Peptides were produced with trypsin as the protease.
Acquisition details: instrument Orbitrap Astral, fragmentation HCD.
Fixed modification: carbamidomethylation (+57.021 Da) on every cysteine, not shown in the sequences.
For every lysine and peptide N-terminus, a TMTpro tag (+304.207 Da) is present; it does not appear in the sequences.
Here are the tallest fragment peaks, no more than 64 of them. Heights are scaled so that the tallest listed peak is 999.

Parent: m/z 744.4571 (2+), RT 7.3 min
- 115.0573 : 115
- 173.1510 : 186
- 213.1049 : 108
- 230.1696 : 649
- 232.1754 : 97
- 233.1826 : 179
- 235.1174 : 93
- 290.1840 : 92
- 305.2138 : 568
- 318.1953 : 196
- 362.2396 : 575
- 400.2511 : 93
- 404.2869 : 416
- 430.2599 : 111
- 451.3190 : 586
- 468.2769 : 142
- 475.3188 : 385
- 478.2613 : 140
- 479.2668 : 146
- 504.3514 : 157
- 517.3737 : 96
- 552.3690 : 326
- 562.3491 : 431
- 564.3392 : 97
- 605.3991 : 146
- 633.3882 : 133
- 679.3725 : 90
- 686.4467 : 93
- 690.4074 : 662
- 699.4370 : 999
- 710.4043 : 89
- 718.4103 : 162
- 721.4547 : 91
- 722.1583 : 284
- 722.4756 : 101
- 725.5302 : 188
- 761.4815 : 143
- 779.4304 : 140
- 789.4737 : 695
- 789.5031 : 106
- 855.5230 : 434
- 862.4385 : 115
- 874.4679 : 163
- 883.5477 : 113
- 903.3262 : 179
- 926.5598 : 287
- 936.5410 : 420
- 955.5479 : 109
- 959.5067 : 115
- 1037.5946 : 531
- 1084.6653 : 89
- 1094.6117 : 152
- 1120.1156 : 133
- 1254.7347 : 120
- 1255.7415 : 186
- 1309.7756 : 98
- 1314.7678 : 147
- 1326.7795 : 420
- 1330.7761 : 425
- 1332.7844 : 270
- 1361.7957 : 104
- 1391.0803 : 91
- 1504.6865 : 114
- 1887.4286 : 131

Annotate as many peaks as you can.
451.3190  y_1
552.3690  y_2
699.4370  y_3
855.5230  y_5
926.5598  y_6
362.2396  b_1
475.3188  b_2
562.3491  b_3
633.3882  b_4
690.4074  b_5
789.4737  b_6
936.5410  b_7
1037.5946  b_8
761.4815  a_6
305.2138  cleaved tag

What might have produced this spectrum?
GLSAGVFTK (99%)

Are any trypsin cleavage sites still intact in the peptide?
Count: 0.

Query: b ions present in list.
b1, b2, b3, b4, b5, b6, b7 and b8.

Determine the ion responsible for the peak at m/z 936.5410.
For m/z 936.5410, the assignment is b_7: the first 7 residues (GLSAGVF), charge 1+.

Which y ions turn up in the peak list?
y1, y2, y3, y5 and y6.